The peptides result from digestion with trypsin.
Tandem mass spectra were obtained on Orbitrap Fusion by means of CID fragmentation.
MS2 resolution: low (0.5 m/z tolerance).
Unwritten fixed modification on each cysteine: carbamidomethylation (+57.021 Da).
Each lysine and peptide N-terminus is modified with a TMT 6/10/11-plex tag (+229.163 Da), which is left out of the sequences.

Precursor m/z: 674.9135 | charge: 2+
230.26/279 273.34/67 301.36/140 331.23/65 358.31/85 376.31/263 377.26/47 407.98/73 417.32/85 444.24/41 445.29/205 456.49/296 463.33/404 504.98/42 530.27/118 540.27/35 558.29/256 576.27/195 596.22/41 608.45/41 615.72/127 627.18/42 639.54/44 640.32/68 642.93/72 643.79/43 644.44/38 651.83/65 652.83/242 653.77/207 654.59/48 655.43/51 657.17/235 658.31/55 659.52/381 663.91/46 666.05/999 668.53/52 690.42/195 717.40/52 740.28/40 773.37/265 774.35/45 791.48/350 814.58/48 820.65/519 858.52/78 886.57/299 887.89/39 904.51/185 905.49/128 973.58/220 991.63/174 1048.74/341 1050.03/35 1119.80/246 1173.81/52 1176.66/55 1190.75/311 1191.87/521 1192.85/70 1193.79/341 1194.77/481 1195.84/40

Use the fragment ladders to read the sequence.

The uncharged mass of the precursor at m/z 674.9135 (2+) is 1347.812 Da.

y series, C-terminal end first, starting from the mass of water plus a proton (19.018):
y1 376.31: +357.29 = K(+229.16)
y2 463.33: +87.02 = S
y3 576.27: +112.94 = L/I
y4 690.42: +114.15 = N
y5 791.48: +101.06 = T
y6 904.51: +113.03 = L/I
y7 991.63: +87.12 = S
y8 1048.74: +57.11 = G
Final y -> MH+: 300.08 = A with the terminal +229.16

With a proton (1.007) as the starting point, the b ladder from the N-terminus reads:
b1 301.36: +300.35 = A with the terminal +229.16
b3 445.29: +143.93 = maybe G + S; order not shown
b4 558.29: +113.00 = L/I
b5 659.52: +101.23 = T
b6 773.37: +113.85 = N
b7 886.57: +113.20 = L/I
b8 973.58: +87.01 = S
MH+ minus water minus the last b ion: 357.23 = K(+229.16)

Record: peptide AGSLTNLSK, matched; mass 1347.813 Da, calculated. The steps do not tell L from I, so the letters chosen there are not shown by the ladders.

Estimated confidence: 99%
Interpreted peaks:
prec-H2O++	666.05
y2	463.33
b5	659.52
y5	791.48
y8	1048.74
b7	886.57
b6	773.37
y1	376.31
b4	558.29
b8	973.58
b3	445.29
y3	576.27
y4	690.42
y6	904.51
y7	991.63
b1	301.36
y6 isotope	905.49
a3	417.32
b2 or y1-H2O	358.31
a7	858.52
a1	273.34
y1 isotope	377.26
b6 isotope	774.35
b4-H2O	540.27